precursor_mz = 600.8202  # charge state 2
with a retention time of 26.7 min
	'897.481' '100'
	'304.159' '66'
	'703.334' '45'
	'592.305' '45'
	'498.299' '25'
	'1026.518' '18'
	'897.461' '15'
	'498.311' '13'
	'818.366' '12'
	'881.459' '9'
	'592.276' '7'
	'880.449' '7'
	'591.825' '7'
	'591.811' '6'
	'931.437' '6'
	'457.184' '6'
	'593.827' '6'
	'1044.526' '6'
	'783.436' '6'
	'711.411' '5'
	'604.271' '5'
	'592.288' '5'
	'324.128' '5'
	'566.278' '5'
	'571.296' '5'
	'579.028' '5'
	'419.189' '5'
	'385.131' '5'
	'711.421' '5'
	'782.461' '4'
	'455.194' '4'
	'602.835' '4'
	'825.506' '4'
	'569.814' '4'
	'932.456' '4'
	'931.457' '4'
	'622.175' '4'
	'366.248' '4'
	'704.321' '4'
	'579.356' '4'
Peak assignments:
y2 304.159
b3-NH3 366.248
y3 419.189
b4 498.299
b5-H2O 579.356
prec-H2O++ 591.811
prec-NH3++ 592.305
y5 604.271
y6 703.334
b6 711.411
b7 782.461
y7 818.366
b8-NH3 880.449
b8 897.481
y8 931.457
y8 13C 932.456
b9 1026.518
y9 1044.526
First choice: RLIDVNADER
P(correct): 99%
Modifications: none
Molecular formula: C49H85N17O18
Theoretical neutral mass: 1199.6258 Da
Precursor mass error: -0.0 ppm
Share of listed intensity explained: 73%
Protein match: Small ribosomal subunit protein uS10 (rps10, A0ABY6HK25)
Residues: 71-80

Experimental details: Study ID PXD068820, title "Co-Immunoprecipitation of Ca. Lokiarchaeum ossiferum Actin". The sample is from Candidatus Lokiarchaeum ossiferum. The sample: material: formaldehyde-crosslinked cell lysate; treatment: anti-Lokiactin antibody pull-down; extract: immunoprecipitation, on-bead digest. The digesting enzyme was trypsin. Instrument used: timsTOF HT.